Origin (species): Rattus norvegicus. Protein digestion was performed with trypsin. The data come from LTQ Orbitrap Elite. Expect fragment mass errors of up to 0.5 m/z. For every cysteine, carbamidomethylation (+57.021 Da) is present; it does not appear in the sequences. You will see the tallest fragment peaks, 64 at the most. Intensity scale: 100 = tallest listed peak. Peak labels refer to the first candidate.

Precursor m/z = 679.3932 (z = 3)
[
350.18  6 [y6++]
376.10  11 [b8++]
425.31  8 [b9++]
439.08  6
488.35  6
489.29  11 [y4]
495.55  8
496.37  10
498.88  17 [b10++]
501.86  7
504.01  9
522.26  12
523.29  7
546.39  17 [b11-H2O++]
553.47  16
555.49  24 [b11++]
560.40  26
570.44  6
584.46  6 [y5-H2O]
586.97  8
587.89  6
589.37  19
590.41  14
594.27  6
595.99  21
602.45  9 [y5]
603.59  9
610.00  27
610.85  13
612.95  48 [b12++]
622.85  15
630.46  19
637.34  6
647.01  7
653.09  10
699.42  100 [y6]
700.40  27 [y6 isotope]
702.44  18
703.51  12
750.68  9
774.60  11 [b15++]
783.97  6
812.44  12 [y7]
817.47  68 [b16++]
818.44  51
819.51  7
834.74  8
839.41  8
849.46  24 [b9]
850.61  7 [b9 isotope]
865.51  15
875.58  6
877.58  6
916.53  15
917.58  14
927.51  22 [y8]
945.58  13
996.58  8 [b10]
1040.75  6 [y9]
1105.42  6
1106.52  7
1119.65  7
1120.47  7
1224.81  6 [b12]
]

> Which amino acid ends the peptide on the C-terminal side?
Arginine (R).

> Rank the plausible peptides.
RVAPTPAGVFIDIPISNIR
Estimated probability: 0.99
Could also be: nothing close